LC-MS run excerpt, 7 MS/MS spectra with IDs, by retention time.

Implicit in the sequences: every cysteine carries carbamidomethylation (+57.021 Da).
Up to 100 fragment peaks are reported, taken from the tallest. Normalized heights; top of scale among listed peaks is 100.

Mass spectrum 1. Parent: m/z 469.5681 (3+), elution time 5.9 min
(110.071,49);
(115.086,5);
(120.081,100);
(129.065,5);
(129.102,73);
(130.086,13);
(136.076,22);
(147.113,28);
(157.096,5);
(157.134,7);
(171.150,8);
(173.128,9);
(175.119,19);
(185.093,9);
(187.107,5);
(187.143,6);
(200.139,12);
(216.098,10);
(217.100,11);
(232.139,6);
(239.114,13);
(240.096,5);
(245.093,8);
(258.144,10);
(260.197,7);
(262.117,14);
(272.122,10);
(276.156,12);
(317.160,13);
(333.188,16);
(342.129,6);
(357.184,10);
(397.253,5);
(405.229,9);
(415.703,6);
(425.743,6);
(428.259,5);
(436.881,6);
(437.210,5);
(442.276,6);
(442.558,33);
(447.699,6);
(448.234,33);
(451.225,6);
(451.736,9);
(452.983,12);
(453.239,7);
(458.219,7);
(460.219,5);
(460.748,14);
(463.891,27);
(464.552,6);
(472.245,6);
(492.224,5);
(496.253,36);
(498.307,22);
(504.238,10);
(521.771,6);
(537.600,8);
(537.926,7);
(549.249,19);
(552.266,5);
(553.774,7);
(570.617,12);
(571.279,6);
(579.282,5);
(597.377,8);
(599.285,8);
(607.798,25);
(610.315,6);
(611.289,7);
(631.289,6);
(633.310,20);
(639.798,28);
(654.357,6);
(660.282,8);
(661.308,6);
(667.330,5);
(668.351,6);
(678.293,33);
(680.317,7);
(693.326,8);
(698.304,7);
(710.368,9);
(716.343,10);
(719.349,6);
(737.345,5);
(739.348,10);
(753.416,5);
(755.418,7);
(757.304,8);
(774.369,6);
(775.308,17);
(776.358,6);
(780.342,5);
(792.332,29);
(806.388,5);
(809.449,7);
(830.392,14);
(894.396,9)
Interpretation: KGDVLNM(+15.99)HYTGR
Probability: 99%
Elemental formula: C59H95N19O19S; Monoisotopic mass: 1405.6772 Da
Peak assignments:
110.071,imm(H)
496.253,y4
448.234,precursor-CH4SO 3+
639.798,y11 2+
463.891,precursor-NH3 3+
607.798,y11-CH4SO 2+
136.076,imm(Y)
633.310,y5
175.119,y1
333.188,y3
830.392,y7-CH4SO
317.160,y5 2+
272.122,int GDV
504.238,y8 2+
716.343,y6-CH4SO
894.396,y7
553.774,y9 2+
611.289,y10 2+
631.289,y11-NH3 2+
521.771,y9-CH4SO 2+
447.699,y7 2+
232.139,y2
610.315,b6-NH3
774.369,b7
780.342,y6
579.282,b10-H2O 2+

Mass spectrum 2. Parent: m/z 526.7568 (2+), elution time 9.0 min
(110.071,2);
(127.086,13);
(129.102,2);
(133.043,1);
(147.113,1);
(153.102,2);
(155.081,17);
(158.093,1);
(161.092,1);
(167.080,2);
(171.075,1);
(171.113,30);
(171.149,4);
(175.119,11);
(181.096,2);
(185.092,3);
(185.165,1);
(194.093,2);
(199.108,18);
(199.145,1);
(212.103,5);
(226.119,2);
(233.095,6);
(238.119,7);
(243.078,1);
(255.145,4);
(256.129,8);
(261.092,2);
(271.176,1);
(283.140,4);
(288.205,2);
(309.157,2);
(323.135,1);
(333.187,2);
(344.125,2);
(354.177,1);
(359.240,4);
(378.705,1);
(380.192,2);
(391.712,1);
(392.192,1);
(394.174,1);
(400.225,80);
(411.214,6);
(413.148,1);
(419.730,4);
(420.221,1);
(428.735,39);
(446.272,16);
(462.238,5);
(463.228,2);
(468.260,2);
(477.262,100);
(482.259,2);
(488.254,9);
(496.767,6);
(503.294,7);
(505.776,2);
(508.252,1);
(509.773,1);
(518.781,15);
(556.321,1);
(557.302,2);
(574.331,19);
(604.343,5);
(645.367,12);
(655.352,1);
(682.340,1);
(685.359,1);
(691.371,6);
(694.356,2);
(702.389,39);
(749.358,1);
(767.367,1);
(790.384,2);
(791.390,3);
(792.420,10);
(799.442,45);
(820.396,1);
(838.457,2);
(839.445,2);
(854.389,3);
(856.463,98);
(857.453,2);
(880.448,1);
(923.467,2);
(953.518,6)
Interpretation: EMTSTGLASR
Probability: 90%
Elemental formula: C41H73N13O17S; Monoisotopic mass: 1051.4968 Da
Peak assignments:
446.272,y4
175.119,y1
792.420,y8
503.294,y5
691.371,y7
233.095,a2
604.343,y6
462.238,y9 2+
333.187,y3
923.467,y9
344.125,b3-H2O
261.092,b2
158.093,y1-NH3
243.078,b2-H2O

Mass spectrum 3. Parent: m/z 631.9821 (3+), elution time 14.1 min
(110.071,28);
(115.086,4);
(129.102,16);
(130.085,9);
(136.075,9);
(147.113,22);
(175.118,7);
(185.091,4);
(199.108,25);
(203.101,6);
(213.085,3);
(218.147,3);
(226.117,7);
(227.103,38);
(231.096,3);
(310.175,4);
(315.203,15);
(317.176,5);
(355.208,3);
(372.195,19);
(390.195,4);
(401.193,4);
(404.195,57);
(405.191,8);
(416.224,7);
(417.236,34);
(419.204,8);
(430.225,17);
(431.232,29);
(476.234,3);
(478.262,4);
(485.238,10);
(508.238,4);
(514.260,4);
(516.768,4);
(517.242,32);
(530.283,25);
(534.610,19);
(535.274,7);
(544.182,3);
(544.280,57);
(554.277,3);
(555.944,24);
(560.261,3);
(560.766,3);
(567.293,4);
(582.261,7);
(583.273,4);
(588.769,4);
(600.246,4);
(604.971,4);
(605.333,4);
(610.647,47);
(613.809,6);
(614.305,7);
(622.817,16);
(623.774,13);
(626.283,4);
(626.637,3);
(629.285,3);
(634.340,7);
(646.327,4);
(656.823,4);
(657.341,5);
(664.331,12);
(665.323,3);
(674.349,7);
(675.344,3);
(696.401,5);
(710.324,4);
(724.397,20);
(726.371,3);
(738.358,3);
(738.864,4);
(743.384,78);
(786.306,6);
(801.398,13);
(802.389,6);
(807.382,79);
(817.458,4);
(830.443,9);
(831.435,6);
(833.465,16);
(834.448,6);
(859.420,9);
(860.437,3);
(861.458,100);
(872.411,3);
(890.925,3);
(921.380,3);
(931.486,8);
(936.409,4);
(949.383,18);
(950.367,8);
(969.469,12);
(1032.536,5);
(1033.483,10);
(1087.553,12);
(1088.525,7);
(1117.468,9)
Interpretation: LDERPLHPEPQYPM(+15.99)R
Probability: 99%
Elemental formula: C83H128N24O25S; Monoisotopic mass: 1892.9203 Da
Peak assignments:
861.458,b7
807.382,y6
743.384,y6-CH4SO
544.280,b9 2+
404.195,y6 2+
610.647,precursor-CH4SO 3+
517.242,y8 2+
431.232,b7 2+
110.071,imm(H)
555.944,y13 3+
724.397,b6
372.195,y6-CH4SO 2+
833.465,a7
1087.553,b9
1033.483,y8
136.075,imm(Y)
419.204,y3
175.118,y1
535.274,b9-H2O 2+
696.401,a6
738.864,b12 2+ 13C
710.324,y5
508.238,y8-H2O 2+
514.260,b4
646.327,y5-CH4SO
401.193,y3-H2O
738.358,b12 2+
355.208,y3-CH4SO
890.925,y14 2+

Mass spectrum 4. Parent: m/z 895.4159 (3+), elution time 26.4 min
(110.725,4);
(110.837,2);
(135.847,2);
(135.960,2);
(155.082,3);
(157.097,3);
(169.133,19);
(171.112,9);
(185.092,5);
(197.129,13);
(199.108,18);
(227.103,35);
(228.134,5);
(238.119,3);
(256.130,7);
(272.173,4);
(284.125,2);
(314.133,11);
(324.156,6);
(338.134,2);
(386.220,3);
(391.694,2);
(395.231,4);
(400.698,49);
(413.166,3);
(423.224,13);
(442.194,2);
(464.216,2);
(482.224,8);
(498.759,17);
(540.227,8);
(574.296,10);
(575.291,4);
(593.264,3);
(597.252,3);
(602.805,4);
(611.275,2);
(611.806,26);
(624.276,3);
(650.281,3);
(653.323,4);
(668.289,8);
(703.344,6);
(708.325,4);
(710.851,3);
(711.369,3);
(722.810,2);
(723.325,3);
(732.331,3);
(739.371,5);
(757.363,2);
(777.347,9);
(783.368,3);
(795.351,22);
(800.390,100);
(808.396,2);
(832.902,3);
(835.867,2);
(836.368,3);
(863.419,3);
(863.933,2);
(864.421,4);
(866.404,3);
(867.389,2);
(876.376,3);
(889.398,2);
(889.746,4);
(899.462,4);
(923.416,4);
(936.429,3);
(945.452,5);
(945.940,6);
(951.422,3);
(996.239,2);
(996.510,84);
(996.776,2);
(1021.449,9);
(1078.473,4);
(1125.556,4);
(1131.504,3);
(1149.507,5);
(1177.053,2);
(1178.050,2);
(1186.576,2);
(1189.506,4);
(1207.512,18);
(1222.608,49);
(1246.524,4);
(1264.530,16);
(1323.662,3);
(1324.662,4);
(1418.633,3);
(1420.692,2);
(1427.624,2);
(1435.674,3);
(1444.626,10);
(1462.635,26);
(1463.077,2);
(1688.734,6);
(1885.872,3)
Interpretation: SPEPEGPTPEGEGPTPEPVPESTNPR
Probability: 99%
Elemental formula: C114H174N30O45; Monoisotopic mass: 2683.2249 Da
Peak assignments:
800.390,y7
996.510,y9
1222.608,y11
400.698,y7 2+
227.103,int PE
1462.635,b15
611.806,y11 2+
795.351,b8
169.133,int PV-CO
199.108,int PT
1207.512,b12
498.759,y9 2+
1264.530,b13
423.224,int PEPV
197.129,int PV
314.133,b3
1444.626,b15-H2O
574.296,y5
777.347,b8-H2O
1021.449,b10
171.112,int PT-CO
540.227,b5
482.224,int PEGPT
256.130,int GPT
1688.734,b17
703.344,y6
324.156,int PEP
739.371,y14 2+
185.092,b2
945.452,y18 2+
272.173,y2
1246.524,b13-H2O
1189.506,b12-H2O
1125.556,y10
602.805,y11-H2O 2+
1078.473,b11
653.323,y12-H2O 2+
1324.662,y12 13C
889.746,precursor-NH3 3+
899.462,y8
936.429,y18-H2O 2+
597.252,b6
783.368,y7-NH3
155.082,int GP
157.097,a2
710.851,y13 2+
1323.662,y12
386.220,y3
413.166,int EPEG
238.119,int GPT-H2O
866.404,y25 3+
391.694,y7-H2O 2+
1420.692,y13
284.125,int PEG
889.398,precursor-H2O 3+
1177.053,y23-H2O 2+

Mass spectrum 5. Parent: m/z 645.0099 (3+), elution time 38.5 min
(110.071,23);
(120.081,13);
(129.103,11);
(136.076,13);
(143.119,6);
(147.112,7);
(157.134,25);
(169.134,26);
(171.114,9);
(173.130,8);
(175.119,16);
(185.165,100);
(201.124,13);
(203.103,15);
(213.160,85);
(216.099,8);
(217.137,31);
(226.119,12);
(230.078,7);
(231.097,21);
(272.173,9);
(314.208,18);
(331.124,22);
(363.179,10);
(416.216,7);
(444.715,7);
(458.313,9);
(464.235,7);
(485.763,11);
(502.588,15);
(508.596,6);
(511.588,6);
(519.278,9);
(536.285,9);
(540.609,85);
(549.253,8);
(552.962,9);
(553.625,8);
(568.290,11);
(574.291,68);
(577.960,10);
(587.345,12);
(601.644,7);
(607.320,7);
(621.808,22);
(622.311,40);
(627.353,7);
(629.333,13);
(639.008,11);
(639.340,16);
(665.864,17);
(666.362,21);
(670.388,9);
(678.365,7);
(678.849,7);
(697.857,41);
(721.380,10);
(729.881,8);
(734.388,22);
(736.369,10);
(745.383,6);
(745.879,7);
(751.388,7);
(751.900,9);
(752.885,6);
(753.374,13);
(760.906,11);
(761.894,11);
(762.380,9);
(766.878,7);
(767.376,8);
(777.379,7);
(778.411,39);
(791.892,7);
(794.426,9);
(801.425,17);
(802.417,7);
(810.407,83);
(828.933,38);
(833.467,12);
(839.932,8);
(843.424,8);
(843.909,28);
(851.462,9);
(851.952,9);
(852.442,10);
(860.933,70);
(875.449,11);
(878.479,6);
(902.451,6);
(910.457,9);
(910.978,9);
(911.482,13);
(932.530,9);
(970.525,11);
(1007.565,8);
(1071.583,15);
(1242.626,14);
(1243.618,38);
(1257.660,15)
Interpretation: IVTPQHWTHVM(+15.99)ELLGR
Probability: 99%
Elemental formula: C87H137N25O23S; Monoisotopic mass: 1932.0040 Da
Peak assignments:
185.165,a2
540.609,y13 3+
213.160,b2
810.407,y13 2+
860.933,y14 2+
574.291,y14 3+
697.857,y11 2+
778.411,y13-CH4SO 2+
828.933,y14-CH4SO 2+
110.071,imm(H)
734.388,y6
314.208,b3
175.119,y1
639.340,precursor-NH3 3+
1071.583,y9
1257.660,y10
629.333,y10 2+
753.374,y12-NH3 2+
587.345,y5
833.467,y7
761.894,y12 2+
639.008,precursor-H2O 3+
970.525,y8
485.763,y8 2+
363.179,int PQH
458.313,y4
670.388,y6-CH4SO
536.285,y9 2+
910.457,y15 2+
1007.565,y9-CH4SO
607.320,y15 3+
752.885,y12-H2O 2+

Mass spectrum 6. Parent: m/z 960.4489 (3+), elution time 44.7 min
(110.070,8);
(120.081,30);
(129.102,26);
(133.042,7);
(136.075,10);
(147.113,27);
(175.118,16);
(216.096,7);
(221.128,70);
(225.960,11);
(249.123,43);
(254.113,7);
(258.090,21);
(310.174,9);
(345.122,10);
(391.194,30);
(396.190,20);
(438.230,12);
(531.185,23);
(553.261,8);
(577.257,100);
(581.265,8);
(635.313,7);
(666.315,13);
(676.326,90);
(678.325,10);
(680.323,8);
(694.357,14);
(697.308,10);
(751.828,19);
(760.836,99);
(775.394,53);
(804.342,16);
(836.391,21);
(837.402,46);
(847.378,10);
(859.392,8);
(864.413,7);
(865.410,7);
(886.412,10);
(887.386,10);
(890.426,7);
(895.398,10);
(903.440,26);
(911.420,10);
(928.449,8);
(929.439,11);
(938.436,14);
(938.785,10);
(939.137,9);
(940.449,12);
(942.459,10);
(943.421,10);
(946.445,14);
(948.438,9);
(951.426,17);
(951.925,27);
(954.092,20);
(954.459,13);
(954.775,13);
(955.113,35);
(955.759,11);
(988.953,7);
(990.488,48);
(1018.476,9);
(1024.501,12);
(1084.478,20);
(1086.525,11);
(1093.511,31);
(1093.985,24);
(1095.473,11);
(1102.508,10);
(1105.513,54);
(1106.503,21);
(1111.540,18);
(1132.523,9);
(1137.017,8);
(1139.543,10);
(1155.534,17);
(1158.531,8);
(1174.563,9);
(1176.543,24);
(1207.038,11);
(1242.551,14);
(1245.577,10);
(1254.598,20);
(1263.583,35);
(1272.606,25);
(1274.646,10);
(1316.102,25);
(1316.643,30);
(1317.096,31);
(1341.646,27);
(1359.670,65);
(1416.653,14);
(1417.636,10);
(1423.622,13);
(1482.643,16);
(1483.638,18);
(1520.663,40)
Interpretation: TFFANLPHASSVSPCSADSQVVGESER
Probability: 99%
Elemental formula: C122H187N35O44S; Monoisotopic mass: 2878.3192 Da
Peak assignments:
577.257,y5
760.836,y14 2+
676.326,y6
221.128,a2
1359.670,b13
1105.513,y10
775.394,y7
990.488,y9
249.123,b2
1520.663,y14
1263.583,y12
955.113,precursor-NH3 3+ 13C
1093.511,y21 2+
391.194,y3
120.081,imm(F)
1341.646,b13-H2O
903.440,y8
1316.102,y25 2+
1176.543,y11
1093.985,b21-NH3 2+
531.185,int PCSAD
258.090,int PC
396.190,b3
1084.478,y21-H2O 2+
751.828,y14-H2O 2+
175.118,y1
804.342,y15 2+
1242.551,y24 2+
694.357,b6
954.775,precursor-NH3 3+
1423.622,y13
954.459,precursor-H2O 3+
1086.525,b10
1207.038,y23 2+
886.412,y8-NH3
1245.577,y12-H2O
1102.508,b21 2+
345.122,int SPC
928.449,b8
110.070,imm(H)
553.261,y10 2+
1158.531,y11-H2O
581.265,b5
216.096,int SQ
133.042,imm(C(cam))
988.953,b19 2+

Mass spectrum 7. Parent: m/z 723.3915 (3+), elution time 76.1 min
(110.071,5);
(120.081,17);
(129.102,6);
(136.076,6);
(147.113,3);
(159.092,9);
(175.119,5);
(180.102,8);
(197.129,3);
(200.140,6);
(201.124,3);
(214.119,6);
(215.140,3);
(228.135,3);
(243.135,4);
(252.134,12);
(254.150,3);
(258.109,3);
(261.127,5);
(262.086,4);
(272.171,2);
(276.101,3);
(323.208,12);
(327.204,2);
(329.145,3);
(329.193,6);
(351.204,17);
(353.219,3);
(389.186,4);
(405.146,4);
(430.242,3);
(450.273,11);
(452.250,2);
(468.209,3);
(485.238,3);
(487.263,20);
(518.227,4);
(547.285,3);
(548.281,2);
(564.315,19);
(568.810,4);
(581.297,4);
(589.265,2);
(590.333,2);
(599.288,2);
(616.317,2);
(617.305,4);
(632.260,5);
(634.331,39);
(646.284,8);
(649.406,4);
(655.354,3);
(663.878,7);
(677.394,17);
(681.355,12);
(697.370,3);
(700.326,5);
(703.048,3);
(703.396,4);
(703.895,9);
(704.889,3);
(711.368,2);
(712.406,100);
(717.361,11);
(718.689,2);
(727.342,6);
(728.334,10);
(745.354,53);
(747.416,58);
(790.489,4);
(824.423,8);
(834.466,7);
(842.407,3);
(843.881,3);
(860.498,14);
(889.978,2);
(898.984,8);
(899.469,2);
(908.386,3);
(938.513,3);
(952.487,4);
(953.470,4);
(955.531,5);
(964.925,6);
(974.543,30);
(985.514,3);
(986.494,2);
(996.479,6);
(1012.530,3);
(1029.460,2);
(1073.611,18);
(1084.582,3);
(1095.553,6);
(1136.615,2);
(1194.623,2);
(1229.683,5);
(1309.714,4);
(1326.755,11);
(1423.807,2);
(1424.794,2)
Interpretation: LM(+15.99)QEAGVPPGVVNIIFGTGPR
Probability: 99%
Elemental formula: C97H158N26O28S; Monoisotopic mass: 2167.1460 Da
Peak assignments:
712.406,y14 2+
747.416,y7
745.354,b7
634.331,y6
974.543,y9
487.263,y5
564.315,int PPGVVN
1073.611,y10
351.204,int GVPP
120.081,imm(F)
860.498,y8
252.134,int PPG
681.355,b7-CH4SO
1326.755,y13
717.361,a7
450.273,int PPGVV
728.334,b7-NH3
703.895,y14-NH3 2+
646.284,b6
663.878,y13 2+
214.119,int VN
727.342,b7-H2O
329.193,y3
996.479,b10
1095.553,b11
200.140,int NI-CO
175.119,y1
261.127,b2
389.186,b3
518.227,b4
617.305,y6-NH3
1309.714,y13-NH3
405.146,int M(+15.99)QE
703.396,y14-H2O 2+
254.150,int GVP
197.129,b2-CH4SO
228.135,int NI
276.101,int M(+15.99)Q
430.242,y4
258.109,int QE
329.145,int QEA
1084.582,precursor 2+
842.407,b8
353.219,int PGVV
1194.623,b12
327.204,int VNI
1423.807,y14
272.171,y2
589.265,b5
616.317,y6-H2O

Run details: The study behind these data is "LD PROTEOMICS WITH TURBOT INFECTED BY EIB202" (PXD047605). The sample was obtained from Scophthalmus maximus. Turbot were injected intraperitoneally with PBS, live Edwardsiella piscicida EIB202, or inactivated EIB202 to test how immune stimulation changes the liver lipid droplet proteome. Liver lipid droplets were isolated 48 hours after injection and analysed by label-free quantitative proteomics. Recorded for this sample: material: liver lipid droplets; time: 48 hours post-injection; treatment: PBS injection (control). Protease used: trypsin. Fragmentation by HCD; spectra measured on Q Exactive HF.